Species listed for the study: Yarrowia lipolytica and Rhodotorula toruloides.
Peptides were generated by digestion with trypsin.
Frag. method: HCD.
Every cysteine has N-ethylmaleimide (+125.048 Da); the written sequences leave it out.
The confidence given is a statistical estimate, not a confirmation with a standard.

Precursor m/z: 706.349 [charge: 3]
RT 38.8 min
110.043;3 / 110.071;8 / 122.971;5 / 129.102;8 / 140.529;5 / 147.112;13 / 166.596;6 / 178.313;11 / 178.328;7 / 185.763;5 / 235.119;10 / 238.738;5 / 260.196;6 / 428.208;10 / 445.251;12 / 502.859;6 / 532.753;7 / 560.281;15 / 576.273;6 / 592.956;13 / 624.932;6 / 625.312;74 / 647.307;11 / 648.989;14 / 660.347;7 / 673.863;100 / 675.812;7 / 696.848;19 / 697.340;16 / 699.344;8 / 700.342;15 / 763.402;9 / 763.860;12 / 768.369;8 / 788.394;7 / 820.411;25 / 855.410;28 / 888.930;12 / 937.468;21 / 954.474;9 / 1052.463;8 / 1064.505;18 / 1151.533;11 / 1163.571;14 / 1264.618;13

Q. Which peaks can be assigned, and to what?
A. 445.251 (y4); 560.281 (y5 +D); 697.340 (y6 +H); 768.369 (y7 +A); 855.410 (y8 +S); 428.208 (y8++); 954.474 (y9 +V); 699.344 (y14++); 763.860 (y15++ +E); 820.411 (y16++ +L); 888.930 (y17++ +H); 937.468 (y18++ +P); 625.312 (y18+++); 648.989 (y19+++ +A); 1064.505 (b11); 532.753 (b11++); 1163.571 (b12 +V); 647.307 (y13-NH3++); 700.342 (prec-H2O+++); 110.071 (immonium H)

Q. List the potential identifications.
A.
1) ATAPHLESGAEVVSAHDGVNR, probability 99%